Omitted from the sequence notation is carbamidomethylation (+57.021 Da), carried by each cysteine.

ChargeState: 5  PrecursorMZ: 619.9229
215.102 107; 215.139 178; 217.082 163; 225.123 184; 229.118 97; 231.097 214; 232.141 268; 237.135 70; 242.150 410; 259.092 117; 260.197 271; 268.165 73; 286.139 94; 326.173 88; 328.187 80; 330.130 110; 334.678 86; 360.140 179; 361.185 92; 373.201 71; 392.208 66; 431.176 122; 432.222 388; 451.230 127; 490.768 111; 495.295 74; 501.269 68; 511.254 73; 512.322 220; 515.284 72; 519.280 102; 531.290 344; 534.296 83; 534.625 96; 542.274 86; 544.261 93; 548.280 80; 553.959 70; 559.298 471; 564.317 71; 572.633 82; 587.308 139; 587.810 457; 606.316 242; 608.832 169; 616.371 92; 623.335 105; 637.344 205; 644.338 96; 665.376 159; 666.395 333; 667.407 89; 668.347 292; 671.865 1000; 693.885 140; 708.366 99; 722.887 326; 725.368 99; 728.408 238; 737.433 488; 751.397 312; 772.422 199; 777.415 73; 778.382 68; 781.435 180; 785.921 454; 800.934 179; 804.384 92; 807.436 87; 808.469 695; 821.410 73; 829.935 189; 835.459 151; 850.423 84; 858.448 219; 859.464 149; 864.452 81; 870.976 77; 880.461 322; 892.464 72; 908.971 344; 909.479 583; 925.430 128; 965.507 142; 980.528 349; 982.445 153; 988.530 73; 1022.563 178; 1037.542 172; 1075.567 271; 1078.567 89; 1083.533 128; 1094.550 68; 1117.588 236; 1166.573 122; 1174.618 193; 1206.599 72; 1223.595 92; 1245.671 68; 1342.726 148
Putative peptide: unidentified

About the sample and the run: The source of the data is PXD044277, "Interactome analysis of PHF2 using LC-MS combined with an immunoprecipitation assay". Sample: Homo sapiens. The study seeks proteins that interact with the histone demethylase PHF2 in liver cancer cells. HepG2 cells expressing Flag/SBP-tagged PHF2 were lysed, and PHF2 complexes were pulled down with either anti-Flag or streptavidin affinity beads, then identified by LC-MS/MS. Sample conditions: strain: HepG2; material: cells; genotype: overexpression of Flag/SBP-tagged PHF2; extract: streptavidin affinity pull-down; treatment: bait: Flag/SBP-PHF2. The enzyme used for digestion was trypsin. Precursors were fragmented using HCD; instrument: Q Exactive.